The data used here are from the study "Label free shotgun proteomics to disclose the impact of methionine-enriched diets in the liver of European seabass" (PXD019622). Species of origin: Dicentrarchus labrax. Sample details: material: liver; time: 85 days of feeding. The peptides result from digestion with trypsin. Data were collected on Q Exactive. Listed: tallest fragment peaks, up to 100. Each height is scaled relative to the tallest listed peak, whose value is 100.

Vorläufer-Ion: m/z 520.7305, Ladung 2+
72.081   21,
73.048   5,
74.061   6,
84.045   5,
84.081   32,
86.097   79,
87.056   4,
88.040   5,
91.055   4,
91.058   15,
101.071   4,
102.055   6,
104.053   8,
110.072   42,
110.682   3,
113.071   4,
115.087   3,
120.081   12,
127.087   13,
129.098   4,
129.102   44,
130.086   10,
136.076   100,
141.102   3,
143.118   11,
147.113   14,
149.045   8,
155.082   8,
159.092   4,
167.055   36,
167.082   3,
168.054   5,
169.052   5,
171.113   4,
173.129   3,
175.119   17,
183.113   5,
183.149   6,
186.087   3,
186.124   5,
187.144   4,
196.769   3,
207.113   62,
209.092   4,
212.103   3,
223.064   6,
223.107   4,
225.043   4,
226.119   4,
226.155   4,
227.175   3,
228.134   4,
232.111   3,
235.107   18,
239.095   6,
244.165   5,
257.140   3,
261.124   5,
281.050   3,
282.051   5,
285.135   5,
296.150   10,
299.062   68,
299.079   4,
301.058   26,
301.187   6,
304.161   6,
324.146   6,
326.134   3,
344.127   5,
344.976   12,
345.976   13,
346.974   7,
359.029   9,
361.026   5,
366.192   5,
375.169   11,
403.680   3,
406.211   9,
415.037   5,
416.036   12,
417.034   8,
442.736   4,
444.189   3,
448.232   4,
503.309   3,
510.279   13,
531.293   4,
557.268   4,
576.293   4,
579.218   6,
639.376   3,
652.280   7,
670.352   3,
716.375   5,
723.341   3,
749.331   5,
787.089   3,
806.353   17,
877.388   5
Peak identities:
- y1, 147.113
- y3, 406.211
- y4++, 261.124
- y5, 652.280
- y6, 749.331
- y6++, 375.169
- y7, 806.353
- y7++, 403.680
- y8, 877.388
- b2, 235.107
- y1-H2O, 129.102
- y1-NH3, 130.086
- a2, 207.113
- internal AGP, 226.119
- internal PMD, 344.127
- immonium V, 72.081
- immonium K-NH3, 84.081
- immonium D, 88.040
- immonium M, 104.053
- immonium Y, 136.076
Interpretation: YAGPMDC(cam)VK (confidence 99%)
Observed mass: 1039.446 Da | Order taken from the database: C7-V8